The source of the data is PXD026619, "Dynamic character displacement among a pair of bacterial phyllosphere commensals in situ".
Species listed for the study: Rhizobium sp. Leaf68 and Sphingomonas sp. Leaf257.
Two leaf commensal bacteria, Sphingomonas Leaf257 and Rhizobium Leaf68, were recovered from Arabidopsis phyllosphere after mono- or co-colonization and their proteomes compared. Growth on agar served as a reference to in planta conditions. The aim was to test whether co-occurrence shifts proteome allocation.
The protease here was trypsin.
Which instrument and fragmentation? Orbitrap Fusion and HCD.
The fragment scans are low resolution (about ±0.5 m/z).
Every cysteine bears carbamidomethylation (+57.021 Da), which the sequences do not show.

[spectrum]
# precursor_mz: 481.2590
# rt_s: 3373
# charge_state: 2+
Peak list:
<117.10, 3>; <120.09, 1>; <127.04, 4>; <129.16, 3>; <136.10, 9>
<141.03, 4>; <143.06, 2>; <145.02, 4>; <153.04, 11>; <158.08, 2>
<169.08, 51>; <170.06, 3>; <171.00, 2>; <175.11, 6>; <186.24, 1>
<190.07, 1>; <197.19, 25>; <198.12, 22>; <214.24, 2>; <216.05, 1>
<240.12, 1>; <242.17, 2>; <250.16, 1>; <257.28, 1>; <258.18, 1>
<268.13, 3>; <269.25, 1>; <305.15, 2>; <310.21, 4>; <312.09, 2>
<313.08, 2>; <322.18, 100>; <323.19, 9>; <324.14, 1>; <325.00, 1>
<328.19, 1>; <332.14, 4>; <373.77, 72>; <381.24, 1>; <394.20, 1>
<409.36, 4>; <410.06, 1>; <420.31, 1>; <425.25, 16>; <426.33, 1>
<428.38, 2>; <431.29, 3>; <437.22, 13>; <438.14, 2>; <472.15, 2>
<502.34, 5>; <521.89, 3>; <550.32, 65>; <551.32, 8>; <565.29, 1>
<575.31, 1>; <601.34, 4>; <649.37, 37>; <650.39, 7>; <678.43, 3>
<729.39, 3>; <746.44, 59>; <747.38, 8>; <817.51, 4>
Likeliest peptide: GSAPVLDFR - secure
Modified residues: none; Elemental formula: C43H68N12O13; Precursor mass error: +0.6 ppm; Matched intensity: 65%; Bonds covered: 7 of 8; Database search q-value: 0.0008
Annotation:
y2 322.18
y6++ 373.77
y4 550.32
y6 746.44
y5 649.37
y3 437.22
y6 isotope 747.38
y4 isotope 551.32
y5 isotope 650.39
y1 175.11
b2 145.02
y7++ 409.36
y7 817.51
b2-H2O 127.04
a2 117.10
y6-NH3 729.39
y2-NH3 305.15
b4 313.08
y3 isotope 438.14